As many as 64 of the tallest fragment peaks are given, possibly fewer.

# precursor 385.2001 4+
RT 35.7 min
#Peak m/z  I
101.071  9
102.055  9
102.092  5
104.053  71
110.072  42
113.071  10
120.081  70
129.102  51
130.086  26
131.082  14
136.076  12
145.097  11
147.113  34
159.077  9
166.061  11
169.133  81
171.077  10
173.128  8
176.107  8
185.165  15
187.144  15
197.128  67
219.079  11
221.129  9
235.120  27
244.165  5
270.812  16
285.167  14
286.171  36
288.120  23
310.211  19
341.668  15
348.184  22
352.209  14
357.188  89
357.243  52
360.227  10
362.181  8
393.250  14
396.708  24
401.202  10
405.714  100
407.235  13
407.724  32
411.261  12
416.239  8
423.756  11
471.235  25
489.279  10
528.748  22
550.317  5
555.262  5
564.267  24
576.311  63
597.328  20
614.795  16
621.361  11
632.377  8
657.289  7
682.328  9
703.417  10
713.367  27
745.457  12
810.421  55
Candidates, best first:
  PVLTADMPHSERGK, 99%
Modified residues: none; Molecular formula: C65H108N20O21S; Calculated mass: 1536.7719 Da; Precursor error: -0.4 ppm; Intensity explained: 67%; Backbone bonds with an ion: 10 of 13; Source protein: A-kinase anchor protein 12 (Akap12, Q9WTQ5); Organism: Mus musculus; Precursor neutral mass: 1536.771 Da; Residues the ladder does not order: P1-V2, E11-G13
Matched peaks: y7++ = 405.71, y6++ = 357.19, a2 = 169.13, immonium M = 104.05, b2 = 197.13, y5 = 576.31, y7 = 810.42, y1-H2O = 129.10, immonium H = 110.07, y1 = 147.11, int. PH = 235.12, y6 = 713.37, y1-NH3 = 130.09, y8++ = 471.24, y7-H2O++ = 396.71, y10++ = 564.27, int. TAD = 288.12, y6-H2O++ = 348.18, y9++ = 528.75, b6 = 597.33, b3 = 310.21, y11++ = 614.80, y7+++ = 270.81, b4-H2O = 393.25, b4 = 411.26, y4 = 489.28, int. LTAD = 401.20, immonium E = 102.06, y10-H2O++ = 555.26

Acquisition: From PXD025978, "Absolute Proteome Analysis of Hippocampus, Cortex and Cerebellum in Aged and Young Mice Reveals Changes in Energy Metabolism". Origin (species): Mus musculus. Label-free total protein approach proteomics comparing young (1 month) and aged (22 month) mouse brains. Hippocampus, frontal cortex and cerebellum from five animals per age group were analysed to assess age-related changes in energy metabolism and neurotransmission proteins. Proteolysis was carried out with trypsin. Spectra were recorded on Q Exactive HF using HCD fragmentation.